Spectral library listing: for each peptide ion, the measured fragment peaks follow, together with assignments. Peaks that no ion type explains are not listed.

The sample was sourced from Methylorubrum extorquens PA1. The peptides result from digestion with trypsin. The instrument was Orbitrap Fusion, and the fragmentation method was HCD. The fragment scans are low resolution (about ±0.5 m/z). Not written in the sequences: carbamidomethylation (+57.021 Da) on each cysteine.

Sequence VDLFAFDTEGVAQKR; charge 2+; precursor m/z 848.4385
(328.25,0.29)[b3] (502.37,0.28)[y4] (611.42,0.25)[y11++]
(658.54,0.25)[y6] (685.22,0.32)[y12++] (741.69,0.30)[y13++]
(790.44,0.20)[b7-H2O] (799.03,0.60)[y14++] (839.29,0.55)[p-H2O++]
(888.70,0.44)[y8] (1003.56,1.00)[y9] (1150.63,0.83)[y10]
(1151.71,0.31)[y10 13C] (1194.64,0.31)[b11] (1221.75,0.78)[y11]
Estimated confidence: confident

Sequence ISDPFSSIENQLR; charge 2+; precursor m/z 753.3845
(120.33,0.23)[imm. F] (173.17,0.15)[a2] (175.15,0.19)[y1]
(316.17,0.20)[b3] (530.25,0.21)[y4] (596.00,1.00)[y10++]
(629.36,0.29)[b6-H2O] (659.30,0.32)[y5] (744.34,0.14)[p-H2O++]
(755.45,0.19)[y6-NH3] (772.57,0.45)[y6] (859.77,0.76)[y7]
(946.62,0.92)[y8] (1190.59,0.42)[y10] (1191.59,0.21)[y10 13C]
Estimated confidence: confident

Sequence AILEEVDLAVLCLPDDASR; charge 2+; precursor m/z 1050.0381
(399.23,0.10)[a4] (556.30,0.11)[b5] (660.27,0.77)[y6]
(661.24,0.12)[y6 13C] (770.57,0.19)[b7] (773.45,0.19)[y7]
(883.54,0.21)[b8] (933.43,0.41)[y8] (1046.38,1.00)[y9]
(1053.63,0.25)[b10] (1054.65,0.09)[b10 13C] (1145.59,0.37)[y10]
(1148.65,0.11)[b11-H2O] (1216.70,0.17)[y11]
Estimated confidence: confident

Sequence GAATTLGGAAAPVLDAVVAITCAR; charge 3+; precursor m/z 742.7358
(200.11,0.16)[b3] (229.16,0.12)[y2-NH3] (283.21,0.13)[b4-H2O]
(406.10,0.37)[y3] (507.28,0.43)[y4] (515.19,0.21)[b6]
(611.37,0.12)[b8-H2O] (620.42,0.65)[y5] (691.43,1.00)[y6]
(692.42,0.23)[y6 13C] (718.99,0.21)[b17++] (753.43,0.15)[b10-H2O]
(763.98,0.14)[y15++] (768.76,0.19)[b18++] (790.52,0.90)[y7]
(791.57,0.20)[y7 13C] (842.60,0.20)[b11] (889.47,0.27)[y8]
(1026.77,0.14)[b23++] (1038.62,0.21)[b13] (1075.71,0.13)[y10]
(1188.70,0.14)[y11]
Estimated confidence: confident